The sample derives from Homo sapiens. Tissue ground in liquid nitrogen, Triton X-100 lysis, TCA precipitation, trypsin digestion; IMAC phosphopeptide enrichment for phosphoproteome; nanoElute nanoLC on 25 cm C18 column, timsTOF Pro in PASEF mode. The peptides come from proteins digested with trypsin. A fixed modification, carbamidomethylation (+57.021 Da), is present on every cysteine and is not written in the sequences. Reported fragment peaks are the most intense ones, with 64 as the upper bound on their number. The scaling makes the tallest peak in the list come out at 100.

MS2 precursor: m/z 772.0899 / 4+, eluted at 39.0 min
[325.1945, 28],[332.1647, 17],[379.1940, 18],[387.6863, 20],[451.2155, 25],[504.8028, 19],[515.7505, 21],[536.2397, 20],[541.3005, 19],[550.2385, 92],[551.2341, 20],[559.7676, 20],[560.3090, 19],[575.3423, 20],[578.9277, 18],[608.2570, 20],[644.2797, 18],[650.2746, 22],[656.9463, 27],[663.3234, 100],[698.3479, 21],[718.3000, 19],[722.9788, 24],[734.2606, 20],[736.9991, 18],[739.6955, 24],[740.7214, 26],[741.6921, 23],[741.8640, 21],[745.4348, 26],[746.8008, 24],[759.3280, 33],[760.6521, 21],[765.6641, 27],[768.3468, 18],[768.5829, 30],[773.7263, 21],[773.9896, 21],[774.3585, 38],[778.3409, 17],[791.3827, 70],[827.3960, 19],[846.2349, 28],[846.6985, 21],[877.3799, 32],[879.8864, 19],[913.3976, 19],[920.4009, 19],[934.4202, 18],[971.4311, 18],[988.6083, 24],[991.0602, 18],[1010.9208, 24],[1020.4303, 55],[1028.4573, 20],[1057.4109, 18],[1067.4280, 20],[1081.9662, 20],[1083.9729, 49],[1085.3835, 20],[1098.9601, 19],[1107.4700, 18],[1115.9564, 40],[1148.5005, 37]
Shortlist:
1) KS(ph)DPEELREPQQSFSEAQQQLCNTR - 0.85
PTMs: phosphorylation on S2
Calculated mass: 3084.3608 Da
Bond coverage: 6 of 24
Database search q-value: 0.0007
From protein: Golgin subfamily B member 1 (GOLGB1, Q14789)
Residues: 3123-3147
Taxon: Homo sapiens
Measured neutral mass: 3084.330 Da
Residues the ladder does not order: K1-Q12, S13-E16, A17-Q18, C22-R25
Fragment matches:
  663.3234 y5
  550.2385 y4
  791.3827 y6
  1083.9729 b18^2
  774.3585 y6-NH3
  759.3280 b12^2
  765.6641 b19^3
  451.2155 y7-H2O^2
  1010.9208 b17-H2O^2
  722.9788 b18^3
  559.7676 y9^2
  387.6863 y6-NH3^2
  827.3960 b14-H3PO4^2
  332.1647 y5^2